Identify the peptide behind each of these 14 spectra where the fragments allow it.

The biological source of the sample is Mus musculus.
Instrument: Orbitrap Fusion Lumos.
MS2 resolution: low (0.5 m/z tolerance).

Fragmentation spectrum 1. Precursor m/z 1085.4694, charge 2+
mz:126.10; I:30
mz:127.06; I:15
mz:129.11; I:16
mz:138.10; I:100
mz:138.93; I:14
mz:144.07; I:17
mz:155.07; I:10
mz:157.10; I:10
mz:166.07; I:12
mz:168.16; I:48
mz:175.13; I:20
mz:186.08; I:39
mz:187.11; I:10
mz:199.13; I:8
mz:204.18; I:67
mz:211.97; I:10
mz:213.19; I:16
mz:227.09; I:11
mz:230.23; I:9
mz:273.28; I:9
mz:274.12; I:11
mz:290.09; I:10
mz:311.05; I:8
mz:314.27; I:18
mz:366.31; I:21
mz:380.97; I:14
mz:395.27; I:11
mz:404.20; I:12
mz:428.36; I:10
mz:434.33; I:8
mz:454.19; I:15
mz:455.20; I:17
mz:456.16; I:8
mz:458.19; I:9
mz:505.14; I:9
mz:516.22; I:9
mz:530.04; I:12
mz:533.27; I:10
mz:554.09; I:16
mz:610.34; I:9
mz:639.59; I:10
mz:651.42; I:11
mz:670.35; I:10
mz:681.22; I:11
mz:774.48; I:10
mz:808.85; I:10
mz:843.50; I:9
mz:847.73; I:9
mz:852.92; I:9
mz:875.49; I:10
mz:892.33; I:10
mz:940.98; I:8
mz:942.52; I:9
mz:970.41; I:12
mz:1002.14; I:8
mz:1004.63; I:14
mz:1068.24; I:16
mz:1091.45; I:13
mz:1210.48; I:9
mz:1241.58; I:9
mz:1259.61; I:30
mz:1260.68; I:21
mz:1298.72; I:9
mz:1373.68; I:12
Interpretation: EASS(+79.97)PSSANPASETLQSPSSR (confidence 0.75); or EAS(+79.97)SPSSANPASETLQSPSSR (confidence 0.10); or EASSPS(+79.97)SANPASETLQSPSSR (confidence 0.10)
Localization is not certain.
Neutral mass: 2168.924 Da
Fragment assignments for the first candidate:
- y1-H2O, 157.10
- y1, 175.13
- b5-H3PO4, 454.19
- b4, 455.20
- y5-NH3, 516.22
- y5, 533.27
- y7, 774.48
- y8, 875.49
- y9, 1004.63
- y10, 1091.45
- y12-H2O, 1241.58
- y12, 1259.61
- y12 iso1, 1260.68
- y13, 1373.68

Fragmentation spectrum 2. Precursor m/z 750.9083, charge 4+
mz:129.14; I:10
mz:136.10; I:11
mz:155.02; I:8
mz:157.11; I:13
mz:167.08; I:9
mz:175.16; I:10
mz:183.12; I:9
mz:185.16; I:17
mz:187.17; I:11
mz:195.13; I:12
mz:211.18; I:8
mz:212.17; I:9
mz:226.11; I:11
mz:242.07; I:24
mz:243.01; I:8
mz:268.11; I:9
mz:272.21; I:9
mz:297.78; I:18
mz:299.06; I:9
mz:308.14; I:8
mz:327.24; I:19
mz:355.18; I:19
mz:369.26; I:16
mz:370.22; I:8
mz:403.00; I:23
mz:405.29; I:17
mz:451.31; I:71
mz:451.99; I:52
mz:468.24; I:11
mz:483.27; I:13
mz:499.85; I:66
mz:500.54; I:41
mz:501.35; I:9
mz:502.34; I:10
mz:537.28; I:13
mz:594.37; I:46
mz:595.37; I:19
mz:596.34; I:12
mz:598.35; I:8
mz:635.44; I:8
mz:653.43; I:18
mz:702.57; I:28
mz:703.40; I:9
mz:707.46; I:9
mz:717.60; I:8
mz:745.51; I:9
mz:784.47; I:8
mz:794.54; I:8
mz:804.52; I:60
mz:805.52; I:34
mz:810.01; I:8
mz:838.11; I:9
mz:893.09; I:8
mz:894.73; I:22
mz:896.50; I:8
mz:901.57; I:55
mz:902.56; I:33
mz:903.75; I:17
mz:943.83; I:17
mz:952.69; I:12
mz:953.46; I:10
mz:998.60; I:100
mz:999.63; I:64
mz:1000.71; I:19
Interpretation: SPGLLS(+79.97)PTFRPGIPSSQTVPPPLPKPPR (confidence 0.90)
Modifications: phosphorylation on S6 | Calculated mass: 2999.5998 Da | Neutral mass: 2999.604 Da | Residues whose order the peaks leave open: S1-G3, P7-S15, Q17-T18, P24-K25
Fragment assignments:
- a2 or y1-H2O, 157.11
- b2-H2O, 167.08
- y1, 175.16
- b2 or y3^2, 185.16
- b3, 242.07
- y2, 272.21
- y5^2, 297.78
- a4, 327.24
- b4, 355.18
- y3, 369.26
- y7^2, 403.00
- y8^2, 451.31
- b5, 468.24
- y9^2, 499.85
- b6-H3PO4, 537.28
- y5, 594.37
- y5 iso1, 595.37
- b6, 635.44
- b13-H3PO4^2, 653.43
- y6, 707.46
- b15-H3PO4^2, 745.51
- b15^2, 794.54
- y7, 804.52
- y7 iso1, 805.52
- b16^2, 838.11
- b17-H2O^2, 893.09
- y8, 901.57
- y8 iso1, 902.56
- b18^2, 952.69
- y9, 998.60
- y9 iso1, 999.63

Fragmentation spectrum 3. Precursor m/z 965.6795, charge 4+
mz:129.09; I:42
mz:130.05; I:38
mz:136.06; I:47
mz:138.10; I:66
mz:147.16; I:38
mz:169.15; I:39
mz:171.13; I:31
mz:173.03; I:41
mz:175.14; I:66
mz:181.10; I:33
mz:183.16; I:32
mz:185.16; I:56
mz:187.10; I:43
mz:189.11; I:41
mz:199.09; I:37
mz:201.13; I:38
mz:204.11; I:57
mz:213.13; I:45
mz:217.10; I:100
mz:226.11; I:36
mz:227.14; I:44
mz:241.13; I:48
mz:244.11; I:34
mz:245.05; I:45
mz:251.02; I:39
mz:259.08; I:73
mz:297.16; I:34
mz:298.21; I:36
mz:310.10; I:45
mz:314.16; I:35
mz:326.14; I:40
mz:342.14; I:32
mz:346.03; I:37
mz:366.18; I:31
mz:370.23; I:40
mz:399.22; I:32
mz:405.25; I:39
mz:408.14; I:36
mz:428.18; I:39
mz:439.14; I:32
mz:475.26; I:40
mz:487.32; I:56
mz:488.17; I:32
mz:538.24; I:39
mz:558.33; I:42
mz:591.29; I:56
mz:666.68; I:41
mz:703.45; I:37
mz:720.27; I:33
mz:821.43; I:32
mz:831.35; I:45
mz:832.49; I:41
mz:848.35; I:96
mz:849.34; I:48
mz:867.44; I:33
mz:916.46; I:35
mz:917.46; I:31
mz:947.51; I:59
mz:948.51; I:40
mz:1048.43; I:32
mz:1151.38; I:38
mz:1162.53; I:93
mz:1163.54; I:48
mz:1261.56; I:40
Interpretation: no peptide assigned
Neutral mass: 3858.689 Da

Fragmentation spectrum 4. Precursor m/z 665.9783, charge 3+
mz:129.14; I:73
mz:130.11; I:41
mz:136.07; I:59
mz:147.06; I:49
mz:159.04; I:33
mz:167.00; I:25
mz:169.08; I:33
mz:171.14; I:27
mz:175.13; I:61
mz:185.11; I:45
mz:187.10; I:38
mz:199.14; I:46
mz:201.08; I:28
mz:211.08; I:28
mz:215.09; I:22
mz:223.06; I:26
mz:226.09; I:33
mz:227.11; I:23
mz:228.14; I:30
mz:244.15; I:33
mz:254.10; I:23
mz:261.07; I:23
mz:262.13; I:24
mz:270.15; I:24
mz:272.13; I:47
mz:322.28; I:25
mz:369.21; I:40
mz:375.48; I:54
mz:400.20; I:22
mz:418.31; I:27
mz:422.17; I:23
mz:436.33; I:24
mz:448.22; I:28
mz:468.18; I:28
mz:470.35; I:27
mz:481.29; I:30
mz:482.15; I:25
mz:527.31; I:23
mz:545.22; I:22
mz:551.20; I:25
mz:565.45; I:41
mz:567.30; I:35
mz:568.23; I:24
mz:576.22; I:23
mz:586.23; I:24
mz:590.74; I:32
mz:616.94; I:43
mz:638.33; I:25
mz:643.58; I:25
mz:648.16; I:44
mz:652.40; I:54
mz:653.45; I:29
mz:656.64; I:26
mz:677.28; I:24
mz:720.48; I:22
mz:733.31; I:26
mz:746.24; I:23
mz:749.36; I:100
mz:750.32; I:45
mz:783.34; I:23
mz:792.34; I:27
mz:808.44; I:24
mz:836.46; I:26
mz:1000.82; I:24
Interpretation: no reliable match
Neutral mass: 1994.913 Da

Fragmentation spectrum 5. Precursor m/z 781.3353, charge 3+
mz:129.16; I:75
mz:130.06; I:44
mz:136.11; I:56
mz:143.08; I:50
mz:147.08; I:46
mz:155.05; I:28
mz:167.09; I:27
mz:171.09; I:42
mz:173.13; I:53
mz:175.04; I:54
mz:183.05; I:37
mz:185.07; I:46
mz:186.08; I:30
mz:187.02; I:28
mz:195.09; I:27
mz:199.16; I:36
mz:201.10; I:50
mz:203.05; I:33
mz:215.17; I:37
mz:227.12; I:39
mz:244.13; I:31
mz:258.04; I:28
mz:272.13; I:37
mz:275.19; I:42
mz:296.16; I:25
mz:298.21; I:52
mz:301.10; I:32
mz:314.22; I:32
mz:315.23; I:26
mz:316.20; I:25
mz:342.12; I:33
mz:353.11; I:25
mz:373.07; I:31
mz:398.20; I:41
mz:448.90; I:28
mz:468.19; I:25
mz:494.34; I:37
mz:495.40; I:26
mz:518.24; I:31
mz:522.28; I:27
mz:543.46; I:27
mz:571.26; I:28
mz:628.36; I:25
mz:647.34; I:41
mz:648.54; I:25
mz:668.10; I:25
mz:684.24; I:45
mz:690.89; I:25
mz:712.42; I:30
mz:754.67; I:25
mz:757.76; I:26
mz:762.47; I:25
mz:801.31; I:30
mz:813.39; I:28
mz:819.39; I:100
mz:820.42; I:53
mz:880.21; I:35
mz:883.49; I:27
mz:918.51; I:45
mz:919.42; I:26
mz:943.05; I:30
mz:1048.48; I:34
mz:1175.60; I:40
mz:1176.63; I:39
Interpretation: DSLTS(+79.97)PEDELGAEVGDEAGDKK (confidence 0.90); or DSLT(+79.97)SPEDELGAEVGDEAGDKK (confidence 0.10)
Localization is not certain.
Modifications: phosphorylation on S5 | Calculated mass: 2340.9846 Da | Neutral mass: 2340.984 Da | Residues whose order the peaks leave open: D1-S2, L3-S5, P6-L10, G11-E13, G15-D16, A18-D20
Fragment assignments for the first candidate:
- y1-H2O, 129.16
- y1, 147.08
- a2, 175.04
- b2-H2O, 185.07
- b2, 203.05
- y2, 275.19
- y5, 518.24
- y6, 647.34
- b14^2 or y7, 762.47
- y8-H2O, 801.31
- y8, 819.39
- y8 iso1, 820.42
- y17^2, 880.21
- y9, 918.51
- y9 iso1, 919.42
- y12, 1175.60

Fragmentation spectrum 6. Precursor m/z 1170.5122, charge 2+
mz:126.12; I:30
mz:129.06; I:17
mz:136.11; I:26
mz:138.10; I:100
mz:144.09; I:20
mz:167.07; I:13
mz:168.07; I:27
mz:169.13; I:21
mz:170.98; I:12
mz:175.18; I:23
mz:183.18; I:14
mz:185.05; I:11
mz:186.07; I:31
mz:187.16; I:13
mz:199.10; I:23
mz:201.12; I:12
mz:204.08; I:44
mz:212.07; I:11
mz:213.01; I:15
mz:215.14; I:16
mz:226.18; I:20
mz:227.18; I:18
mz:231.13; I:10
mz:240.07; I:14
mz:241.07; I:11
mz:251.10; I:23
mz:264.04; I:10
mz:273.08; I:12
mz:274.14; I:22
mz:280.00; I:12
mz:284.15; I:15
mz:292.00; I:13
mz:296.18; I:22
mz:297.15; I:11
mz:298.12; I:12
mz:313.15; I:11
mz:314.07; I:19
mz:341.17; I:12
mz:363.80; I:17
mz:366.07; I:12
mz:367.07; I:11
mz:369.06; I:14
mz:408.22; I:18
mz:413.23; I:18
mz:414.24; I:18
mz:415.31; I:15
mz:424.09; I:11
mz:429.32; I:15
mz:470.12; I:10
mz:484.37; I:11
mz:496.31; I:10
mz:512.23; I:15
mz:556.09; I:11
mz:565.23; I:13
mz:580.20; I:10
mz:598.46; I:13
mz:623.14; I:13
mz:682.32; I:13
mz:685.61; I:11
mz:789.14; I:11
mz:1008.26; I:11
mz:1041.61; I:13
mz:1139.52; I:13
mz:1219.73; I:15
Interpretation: unknown
Neutral mass: 2339.010 Da

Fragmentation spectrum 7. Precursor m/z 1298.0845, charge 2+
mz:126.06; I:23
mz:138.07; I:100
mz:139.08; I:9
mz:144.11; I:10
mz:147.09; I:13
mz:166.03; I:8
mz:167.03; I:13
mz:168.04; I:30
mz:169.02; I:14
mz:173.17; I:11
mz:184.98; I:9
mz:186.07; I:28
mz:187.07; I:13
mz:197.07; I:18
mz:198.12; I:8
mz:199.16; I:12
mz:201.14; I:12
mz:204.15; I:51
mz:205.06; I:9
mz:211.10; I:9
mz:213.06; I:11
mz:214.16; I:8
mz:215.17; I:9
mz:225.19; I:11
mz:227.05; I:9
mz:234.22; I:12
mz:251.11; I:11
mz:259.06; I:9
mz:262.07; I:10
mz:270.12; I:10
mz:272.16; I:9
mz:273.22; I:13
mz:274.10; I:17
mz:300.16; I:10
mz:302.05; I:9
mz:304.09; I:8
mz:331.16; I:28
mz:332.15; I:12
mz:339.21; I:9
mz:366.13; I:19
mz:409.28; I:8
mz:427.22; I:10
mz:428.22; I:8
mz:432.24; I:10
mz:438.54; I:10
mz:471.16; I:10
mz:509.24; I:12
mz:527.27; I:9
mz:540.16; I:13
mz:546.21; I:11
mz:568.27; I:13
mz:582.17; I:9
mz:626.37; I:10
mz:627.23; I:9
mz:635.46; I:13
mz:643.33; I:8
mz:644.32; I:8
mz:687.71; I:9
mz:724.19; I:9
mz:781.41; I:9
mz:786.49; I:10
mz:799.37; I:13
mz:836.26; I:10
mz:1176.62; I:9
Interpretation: no reliable match
Neutral mass: 2594.154 Da

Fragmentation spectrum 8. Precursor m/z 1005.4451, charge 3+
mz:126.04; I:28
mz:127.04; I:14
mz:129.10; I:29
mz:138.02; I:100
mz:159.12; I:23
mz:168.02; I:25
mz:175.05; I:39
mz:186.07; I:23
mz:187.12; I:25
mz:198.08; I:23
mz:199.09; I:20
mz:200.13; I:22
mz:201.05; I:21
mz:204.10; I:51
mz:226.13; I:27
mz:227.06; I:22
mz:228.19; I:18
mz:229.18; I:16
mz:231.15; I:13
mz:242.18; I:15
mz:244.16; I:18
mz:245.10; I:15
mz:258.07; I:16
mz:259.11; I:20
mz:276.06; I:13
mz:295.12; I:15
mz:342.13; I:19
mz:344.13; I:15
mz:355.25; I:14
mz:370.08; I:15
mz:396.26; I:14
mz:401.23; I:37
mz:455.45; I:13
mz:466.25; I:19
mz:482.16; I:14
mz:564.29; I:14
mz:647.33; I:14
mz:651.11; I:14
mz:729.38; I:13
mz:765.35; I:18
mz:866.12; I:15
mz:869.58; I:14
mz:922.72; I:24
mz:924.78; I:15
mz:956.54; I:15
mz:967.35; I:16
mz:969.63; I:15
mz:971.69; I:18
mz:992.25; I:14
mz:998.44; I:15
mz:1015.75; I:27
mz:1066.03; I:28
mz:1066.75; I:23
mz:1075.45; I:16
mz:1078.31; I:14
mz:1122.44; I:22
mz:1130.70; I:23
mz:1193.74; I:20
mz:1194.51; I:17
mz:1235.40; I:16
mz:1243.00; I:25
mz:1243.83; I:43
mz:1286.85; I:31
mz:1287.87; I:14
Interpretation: not identified
Neutral mass: 3013.313 Da

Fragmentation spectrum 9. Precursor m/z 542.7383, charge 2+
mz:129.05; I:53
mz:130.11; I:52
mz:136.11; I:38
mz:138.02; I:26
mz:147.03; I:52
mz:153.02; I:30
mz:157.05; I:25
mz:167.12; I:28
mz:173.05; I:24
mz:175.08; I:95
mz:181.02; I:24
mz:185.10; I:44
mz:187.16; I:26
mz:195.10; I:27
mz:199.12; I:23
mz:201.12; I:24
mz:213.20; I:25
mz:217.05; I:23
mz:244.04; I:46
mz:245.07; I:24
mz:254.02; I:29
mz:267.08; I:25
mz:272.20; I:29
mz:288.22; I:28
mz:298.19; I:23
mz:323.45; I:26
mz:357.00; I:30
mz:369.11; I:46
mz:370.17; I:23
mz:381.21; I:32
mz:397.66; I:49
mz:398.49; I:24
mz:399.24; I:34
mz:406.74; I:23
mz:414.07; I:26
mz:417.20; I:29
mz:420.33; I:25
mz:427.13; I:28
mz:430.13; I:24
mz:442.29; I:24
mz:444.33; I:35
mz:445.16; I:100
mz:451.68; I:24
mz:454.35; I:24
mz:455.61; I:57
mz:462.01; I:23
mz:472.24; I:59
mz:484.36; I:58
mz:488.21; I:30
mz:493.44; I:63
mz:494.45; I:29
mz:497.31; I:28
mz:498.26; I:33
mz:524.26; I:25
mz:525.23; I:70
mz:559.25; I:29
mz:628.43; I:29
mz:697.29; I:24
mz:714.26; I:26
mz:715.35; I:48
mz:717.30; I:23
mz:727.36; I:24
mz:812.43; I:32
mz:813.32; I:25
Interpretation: SSPSS(+79.97)SPSLR (confidence 0.50); or SSPSSS(+79.97)PSLR (confidence 0.30); or SSPS(+79.97)SSPSLR (confidence 0.15)
Localization is not certain.
Neutral mass: 1083.462 Da
Fragment assignments for the first candidate:
- a2, 147.03
- b2-H2O or y1-H2O, 157.05
- y1 or b2, 175.08
- a3, 244.04
- b3-H2O, 254.02
- b3, 272.20
- y2, 288.22
- y8^2, 455.61
- y4, 472.24
- prec-H3PO4^2, 493.44
- y5, 559.25
- y6-H3PO4, 628.43
- y7-H3PO4, 715.35
- y8-H3PO4 or b9-H3PO4, 812.43

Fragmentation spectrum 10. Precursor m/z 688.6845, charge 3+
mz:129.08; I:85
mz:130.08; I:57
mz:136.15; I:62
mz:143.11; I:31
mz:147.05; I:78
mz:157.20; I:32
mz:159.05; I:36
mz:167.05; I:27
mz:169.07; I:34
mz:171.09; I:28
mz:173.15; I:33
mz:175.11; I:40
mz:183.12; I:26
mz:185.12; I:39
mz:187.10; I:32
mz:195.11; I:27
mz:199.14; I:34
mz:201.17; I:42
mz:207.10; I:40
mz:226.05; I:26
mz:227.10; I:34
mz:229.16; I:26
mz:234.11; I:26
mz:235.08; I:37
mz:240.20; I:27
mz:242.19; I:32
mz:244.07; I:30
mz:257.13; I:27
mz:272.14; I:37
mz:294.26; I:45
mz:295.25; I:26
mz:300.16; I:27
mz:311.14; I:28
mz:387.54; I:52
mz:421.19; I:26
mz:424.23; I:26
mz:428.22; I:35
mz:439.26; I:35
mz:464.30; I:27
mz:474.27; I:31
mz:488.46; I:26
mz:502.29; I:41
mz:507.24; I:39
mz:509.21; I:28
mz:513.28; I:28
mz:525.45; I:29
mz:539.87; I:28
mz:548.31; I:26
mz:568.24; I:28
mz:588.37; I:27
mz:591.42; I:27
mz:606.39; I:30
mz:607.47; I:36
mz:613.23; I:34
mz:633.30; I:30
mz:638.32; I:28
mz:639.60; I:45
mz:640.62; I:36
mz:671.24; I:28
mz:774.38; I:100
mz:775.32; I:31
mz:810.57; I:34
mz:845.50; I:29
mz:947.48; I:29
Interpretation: LQQQAALS(+79.97)PTTAPAVSSVSK (confidence 0.70); or LQQQAALSPT(+79.97)TAPAVSSVSK (confidence 0.15); or LQQQAALSPTT(+79.97)APAVSSVSK (confidence 0.15)
Localization is not certain.
Neutral mass: 2063.032 Da
Fragment assignments for the first candidate:
- y1-H2O, 129.08
- y1, 147.05
- y3^2, 167.05
- y2, 234.11
- b2, 242.19
- y5, 507.24
- y6-H2O, 588.37
- y6, 606.39
- y8, 774.38
- y8 iso1, 775.32
- y9, 845.50

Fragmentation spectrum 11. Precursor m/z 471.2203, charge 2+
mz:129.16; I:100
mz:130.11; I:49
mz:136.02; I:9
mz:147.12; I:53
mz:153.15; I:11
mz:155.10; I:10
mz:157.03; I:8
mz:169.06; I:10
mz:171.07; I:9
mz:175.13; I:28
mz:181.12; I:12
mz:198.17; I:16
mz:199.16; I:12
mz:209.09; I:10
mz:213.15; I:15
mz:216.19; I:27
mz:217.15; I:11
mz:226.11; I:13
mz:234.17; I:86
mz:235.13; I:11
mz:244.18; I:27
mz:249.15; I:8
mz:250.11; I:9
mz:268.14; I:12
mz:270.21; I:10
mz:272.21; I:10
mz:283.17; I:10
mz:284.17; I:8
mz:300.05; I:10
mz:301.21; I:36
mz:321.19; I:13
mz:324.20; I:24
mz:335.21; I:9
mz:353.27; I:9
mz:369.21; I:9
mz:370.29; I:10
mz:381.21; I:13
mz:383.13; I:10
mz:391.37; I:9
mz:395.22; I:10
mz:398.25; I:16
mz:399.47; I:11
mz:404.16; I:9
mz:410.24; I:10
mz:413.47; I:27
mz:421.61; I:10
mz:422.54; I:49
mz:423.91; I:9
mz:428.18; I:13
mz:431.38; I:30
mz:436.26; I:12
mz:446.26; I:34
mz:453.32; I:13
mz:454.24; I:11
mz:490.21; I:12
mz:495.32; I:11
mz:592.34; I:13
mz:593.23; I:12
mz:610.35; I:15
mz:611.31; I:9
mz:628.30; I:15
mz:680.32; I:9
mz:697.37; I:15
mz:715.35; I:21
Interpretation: QSS(+79.97)LEGLK (confidence 0.90); or QS(+79.97)SLEGLK (confidence 0.05)
Localization is not certain.
Modifications: phosphorylation on S3 | Calculated mass: 940.4267 Da | Neutral mass: 940.426 Da | Residues whose order the peaks leave open: Q1-S2, E5-L7
Fragment assignments for the first candidate:
- y1-H2O, 129.16
- y1, 147.12
- b2-H2O, 198.17
- b2, 216.19
- b3, 383.13
- b4-H3PO4, 398.25
- prec-H3PO4^2, 422.54
- y4, 446.26
- y6-H3PO4, 628.30
- b7-H3PO4, 697.37
- y7-H3PO4, 715.35

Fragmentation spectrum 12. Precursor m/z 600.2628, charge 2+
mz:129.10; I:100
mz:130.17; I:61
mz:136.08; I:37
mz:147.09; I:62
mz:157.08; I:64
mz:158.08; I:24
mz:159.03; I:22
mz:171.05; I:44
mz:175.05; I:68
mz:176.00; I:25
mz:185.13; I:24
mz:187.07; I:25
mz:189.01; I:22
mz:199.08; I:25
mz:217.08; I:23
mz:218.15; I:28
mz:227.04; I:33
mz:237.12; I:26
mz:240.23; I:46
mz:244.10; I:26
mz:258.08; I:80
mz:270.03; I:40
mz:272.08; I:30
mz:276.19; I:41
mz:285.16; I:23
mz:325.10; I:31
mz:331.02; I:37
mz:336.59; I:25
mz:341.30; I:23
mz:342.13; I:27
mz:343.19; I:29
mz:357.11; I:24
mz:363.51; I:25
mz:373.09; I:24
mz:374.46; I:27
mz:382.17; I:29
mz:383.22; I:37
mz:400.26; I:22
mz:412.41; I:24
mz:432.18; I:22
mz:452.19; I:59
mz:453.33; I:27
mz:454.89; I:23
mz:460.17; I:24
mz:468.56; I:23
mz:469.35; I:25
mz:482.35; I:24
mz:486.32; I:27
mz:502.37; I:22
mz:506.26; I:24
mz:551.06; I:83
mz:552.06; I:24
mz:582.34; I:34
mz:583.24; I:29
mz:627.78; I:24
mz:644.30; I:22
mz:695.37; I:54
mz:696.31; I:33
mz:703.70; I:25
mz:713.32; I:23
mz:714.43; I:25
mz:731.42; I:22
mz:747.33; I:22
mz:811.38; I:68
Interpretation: TSSLPESS(+79.97)PSK (confidence 0.90); or TSSLPES(+79.97)SPSK (confidence 0.05)
Localization is not certain.
Modifications: phosphorylation on S8 | Calculated mass: 1198.5119 Da | Neutral mass: 1198.511 Da | Residues whose order the peaks leave open: T1-S2, E6-S8, P9-S10
Fragment assignments for the first candidate:
- y1-H2O, 129.10
- y1, 147.09
- b2-H2O, 171.05
- b2, 189.01
- b3-H2O, 258.08
- b3, 276.19
- y3, 331.02
- y4-H3PO4, 400.26
- b5, 486.32
- y9^2, 506.26
- prec-H3PO4^2, 551.06
- y7-H3PO4, 713.32
- y6, 714.43
- y7, 811.38

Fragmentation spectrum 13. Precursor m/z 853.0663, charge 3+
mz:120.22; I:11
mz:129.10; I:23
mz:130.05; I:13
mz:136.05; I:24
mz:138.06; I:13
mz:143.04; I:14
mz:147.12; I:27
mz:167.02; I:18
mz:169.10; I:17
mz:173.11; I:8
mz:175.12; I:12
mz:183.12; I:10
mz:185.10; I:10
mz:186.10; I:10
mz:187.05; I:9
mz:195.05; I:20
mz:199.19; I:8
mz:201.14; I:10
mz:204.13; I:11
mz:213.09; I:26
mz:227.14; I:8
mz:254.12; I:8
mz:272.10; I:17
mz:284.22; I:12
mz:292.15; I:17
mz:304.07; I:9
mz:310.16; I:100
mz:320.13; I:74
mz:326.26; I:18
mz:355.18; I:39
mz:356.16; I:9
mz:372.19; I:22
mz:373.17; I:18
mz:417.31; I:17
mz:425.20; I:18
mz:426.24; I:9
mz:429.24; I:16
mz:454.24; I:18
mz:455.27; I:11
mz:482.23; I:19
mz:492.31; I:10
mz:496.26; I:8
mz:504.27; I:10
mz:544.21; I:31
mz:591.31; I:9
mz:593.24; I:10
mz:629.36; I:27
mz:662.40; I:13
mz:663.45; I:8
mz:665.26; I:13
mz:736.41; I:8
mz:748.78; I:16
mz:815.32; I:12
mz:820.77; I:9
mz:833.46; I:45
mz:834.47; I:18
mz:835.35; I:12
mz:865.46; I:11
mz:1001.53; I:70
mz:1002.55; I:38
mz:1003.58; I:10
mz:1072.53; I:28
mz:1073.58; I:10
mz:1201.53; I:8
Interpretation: AAETVPDLPS(+79.97)PPTEAPAPASNTSTR (confidence 0.90)
Modifications: phosphorylation on S10 | Calculated mass: 2556.1745 Da | Neutral mass: 2556.177 Da | Residues whose order the peaks leave open: T4-S10, P11-T13, P16-A17, S20-T24
Fragment assignments:
- b2, 143.04
- y1, 175.12
- b3-H2O, 254.12
- b3, 272.10
- b4-H2O, 355.18
- b4-H2O iso1, 356.16
- y8^2, 417.31
- b5-H2O, 454.24
- y6, 665.26
- y7, 736.41
- y15^2, 748.78
- prec-H3PO4^3, 820.77
- y8, 833.46
- y8 iso1, 834.47
- y10, 1001.53
- y10 iso1, 1002.55
- y11, 1072.53
- y11 iso1, 1073.58
- y12, 1201.53

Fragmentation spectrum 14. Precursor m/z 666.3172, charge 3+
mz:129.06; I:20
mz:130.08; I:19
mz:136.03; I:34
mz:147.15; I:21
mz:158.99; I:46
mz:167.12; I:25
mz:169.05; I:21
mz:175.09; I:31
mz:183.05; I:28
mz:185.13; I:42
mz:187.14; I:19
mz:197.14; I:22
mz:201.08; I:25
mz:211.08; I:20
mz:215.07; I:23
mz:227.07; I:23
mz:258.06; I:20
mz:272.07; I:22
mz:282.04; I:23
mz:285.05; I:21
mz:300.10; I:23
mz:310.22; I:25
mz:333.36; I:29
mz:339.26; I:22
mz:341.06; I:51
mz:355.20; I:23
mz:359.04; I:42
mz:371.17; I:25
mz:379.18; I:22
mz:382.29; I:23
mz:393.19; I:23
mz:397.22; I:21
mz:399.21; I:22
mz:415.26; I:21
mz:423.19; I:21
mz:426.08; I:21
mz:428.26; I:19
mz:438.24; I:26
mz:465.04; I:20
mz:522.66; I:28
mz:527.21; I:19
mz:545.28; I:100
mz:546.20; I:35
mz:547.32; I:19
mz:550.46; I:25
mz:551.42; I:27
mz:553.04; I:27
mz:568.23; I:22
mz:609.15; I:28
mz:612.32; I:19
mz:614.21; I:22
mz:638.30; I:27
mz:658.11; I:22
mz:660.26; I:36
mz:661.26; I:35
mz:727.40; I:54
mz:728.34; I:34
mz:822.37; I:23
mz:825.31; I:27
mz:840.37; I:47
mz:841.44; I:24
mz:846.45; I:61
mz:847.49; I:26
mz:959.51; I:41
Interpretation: no peptide assigned
Neutral mass: 1995.930 Da